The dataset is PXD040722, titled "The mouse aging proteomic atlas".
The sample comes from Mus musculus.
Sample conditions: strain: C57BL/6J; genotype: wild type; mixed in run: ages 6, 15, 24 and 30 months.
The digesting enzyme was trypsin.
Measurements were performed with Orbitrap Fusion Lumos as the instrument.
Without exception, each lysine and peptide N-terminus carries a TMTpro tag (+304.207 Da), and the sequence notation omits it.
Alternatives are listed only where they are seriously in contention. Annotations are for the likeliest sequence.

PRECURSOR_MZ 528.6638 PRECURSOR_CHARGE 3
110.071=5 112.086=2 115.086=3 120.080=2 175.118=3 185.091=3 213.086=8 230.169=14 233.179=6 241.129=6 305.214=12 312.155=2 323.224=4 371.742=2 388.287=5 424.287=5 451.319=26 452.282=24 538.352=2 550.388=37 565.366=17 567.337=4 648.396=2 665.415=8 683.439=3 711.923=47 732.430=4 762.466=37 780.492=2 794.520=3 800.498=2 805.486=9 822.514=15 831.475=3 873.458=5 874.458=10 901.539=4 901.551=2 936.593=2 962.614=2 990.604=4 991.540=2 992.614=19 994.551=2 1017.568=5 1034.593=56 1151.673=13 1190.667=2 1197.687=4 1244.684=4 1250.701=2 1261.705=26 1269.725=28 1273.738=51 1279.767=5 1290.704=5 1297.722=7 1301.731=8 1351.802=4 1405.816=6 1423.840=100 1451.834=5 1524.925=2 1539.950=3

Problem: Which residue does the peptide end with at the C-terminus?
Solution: Lysine (K).

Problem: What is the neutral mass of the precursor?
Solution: Computed: 1582.970 Da. Method: (m/z − 1.00728) × 3.

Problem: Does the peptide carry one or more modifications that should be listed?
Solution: No modifications to list.

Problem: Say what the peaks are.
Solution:
1034.593: b6
762.466: y4
550.388: y2
451.319: y1
452.282: b1
565.366: b2
822.514: b4
305.214: whole tag
805.486: b4-NH3
665.415: y3
1017.568: b6-NH3
424.287: a1
567.337: b7(2+)
901.539: y5-NH3
794.520: a4
120.080: immonium F
112.086: immonium R-NH3
901.551: b5-H2O
312.155: int. PDV

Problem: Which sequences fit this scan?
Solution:
* FITRPDVK, probability 99%